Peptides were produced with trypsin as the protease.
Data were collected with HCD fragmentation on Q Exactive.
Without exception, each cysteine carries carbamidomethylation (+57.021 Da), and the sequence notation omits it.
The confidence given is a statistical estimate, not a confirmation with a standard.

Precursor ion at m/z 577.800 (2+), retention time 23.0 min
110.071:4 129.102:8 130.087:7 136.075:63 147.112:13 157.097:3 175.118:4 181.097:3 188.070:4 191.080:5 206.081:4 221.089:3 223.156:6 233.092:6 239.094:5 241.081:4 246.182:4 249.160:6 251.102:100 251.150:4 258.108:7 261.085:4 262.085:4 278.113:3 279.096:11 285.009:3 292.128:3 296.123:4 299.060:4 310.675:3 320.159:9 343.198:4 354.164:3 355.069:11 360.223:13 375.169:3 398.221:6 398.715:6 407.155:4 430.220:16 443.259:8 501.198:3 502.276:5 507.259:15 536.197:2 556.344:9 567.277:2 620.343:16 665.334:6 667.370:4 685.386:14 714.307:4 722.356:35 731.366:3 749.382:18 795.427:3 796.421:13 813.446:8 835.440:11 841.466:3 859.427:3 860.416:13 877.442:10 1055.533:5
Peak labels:
175.118: y1 +R
502.276: y4 +AQQ
665.334: y5 +Y
722.356: y6 +G
835.440: y7 +I
1055.533: y9 +GY
157.097: b2 +VG
320.159: b3 +Y
129.102: a2
292.128: int(GYA)
136.075: Y immonium
Ranked matches:
- VGYIGYAQQR, very strong
Modifications: none | Formula: C52H79N15O15 | Calculated mass: 1153.5880 Da | Matched intensity: 26% | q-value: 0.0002 | Precursor neutral mass: 1153.585 Da | Order taken from the database: A7-Q9